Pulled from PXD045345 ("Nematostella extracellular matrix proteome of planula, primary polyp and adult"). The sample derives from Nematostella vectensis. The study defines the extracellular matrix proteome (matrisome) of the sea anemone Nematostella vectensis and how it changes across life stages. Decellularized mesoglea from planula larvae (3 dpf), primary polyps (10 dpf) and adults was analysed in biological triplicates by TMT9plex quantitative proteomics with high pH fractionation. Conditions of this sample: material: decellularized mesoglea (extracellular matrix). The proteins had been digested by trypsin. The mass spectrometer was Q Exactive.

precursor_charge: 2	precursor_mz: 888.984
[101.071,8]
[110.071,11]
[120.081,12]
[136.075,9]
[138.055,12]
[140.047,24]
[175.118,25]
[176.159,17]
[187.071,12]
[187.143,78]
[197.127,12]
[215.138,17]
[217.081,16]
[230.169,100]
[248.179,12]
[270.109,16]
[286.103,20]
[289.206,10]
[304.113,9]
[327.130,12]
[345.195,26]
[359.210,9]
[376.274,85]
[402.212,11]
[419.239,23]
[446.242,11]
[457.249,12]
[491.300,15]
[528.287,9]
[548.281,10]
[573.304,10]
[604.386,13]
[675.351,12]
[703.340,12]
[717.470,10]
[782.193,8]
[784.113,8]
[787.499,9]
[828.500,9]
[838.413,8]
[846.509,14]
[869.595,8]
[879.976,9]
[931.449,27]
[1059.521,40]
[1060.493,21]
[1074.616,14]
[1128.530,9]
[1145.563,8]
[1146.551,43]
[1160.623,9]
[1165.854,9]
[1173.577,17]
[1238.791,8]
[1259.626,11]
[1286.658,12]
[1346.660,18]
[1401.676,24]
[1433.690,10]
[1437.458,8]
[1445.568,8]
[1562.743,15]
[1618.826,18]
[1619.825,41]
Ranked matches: {"[TMT6plex]-SEQELDELLDK[TMT6plex]": "almost certain"}
Mods: a TMT 6/10/11-plex tag on the N-terminus and a TMT 6/10/11-plex tag on K11 | Chemical formula: C71[13C]8H131N15[15N]2O28 | Calculated mass: 1775.9559 Da | Intensity explained: 37% | Bonds covered: 7 of 10 | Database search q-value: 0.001 | Observed mass: 1775.953 Da | Order not shown by the fragments: S1-E2, Q3-E4, L5-D6
Explained peaks: y1 376.274; y2 491.300; y3 604.386; y4 717.470; y5 846.509; y7 1074.616; b2 446.242; b4 703.340; b6 931.449; b7 1060.493; b8 1173.577; b9 1286.658; b10 1401.676; y5-18 828.500; a1 289.206; a4 675.351; parent-18^2 879.976; Q immonium 101.071; intact tag 230.169